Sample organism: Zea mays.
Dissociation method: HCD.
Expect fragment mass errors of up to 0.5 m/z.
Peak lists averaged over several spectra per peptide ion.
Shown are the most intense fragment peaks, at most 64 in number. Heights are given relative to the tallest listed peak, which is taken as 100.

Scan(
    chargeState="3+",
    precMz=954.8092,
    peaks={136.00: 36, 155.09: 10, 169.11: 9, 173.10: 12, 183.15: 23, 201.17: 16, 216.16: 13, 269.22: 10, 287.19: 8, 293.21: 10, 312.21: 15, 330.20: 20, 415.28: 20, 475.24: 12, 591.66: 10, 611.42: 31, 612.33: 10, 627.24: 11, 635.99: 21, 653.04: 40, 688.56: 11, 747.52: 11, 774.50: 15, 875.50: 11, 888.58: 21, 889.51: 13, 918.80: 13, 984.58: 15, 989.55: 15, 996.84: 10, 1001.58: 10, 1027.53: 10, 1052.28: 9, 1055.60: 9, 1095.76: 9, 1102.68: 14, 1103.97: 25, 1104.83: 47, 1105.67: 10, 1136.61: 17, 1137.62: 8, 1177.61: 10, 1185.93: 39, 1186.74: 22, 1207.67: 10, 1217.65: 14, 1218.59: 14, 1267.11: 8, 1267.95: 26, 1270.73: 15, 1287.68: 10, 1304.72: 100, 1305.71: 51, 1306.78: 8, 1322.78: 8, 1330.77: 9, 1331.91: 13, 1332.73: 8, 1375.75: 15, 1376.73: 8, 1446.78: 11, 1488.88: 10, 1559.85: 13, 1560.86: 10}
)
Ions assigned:
| m/z | ion |
|---|---|
| 415.28 | y3 |
| 611.42 | y5 |
| 774.50 | y6 |
| 888.58 | y7 |
| 1001.58 | y8 |
| 1102.68 | y9 |
| 1217.65 | y10 |
| 1330.77 | y11 |
| 918.80 | y16++ |
| 996.84 | y17++ |
| 1185.93 | y20++ |
| 1267.11 | y21++ |
| 1331.91 | y22++ |
| 201.17 | b2 |
| 330.20 | b3 |
| 1027.53 | b8 |
| 984.58 | y8-NH3 |
| 183.15 | b2-H2O |
| 312.21 | b3-H2O |
| 475.24 | b4-H2O |
| 1304.72 | b11-H2O |
| 653.04 | b11-H2O++ |
| 173.10 | a2 |
| 1322.78 | b11 or y22-H2O++ |
| 136.00 | Imm-Y |
| 612.33 | y5 iso1 |
| 889.51 | y7 iso1 |
| 1305.71 | b11-H2O iso1 |
Possible peptides:
1. EAEYYSQRPPTPLLDTINYPVHMK: high
PTMs: none | Formula: C130H196N32O39S | Monoisotopic mass: 2861.4058 Da | Intensity explained: 56%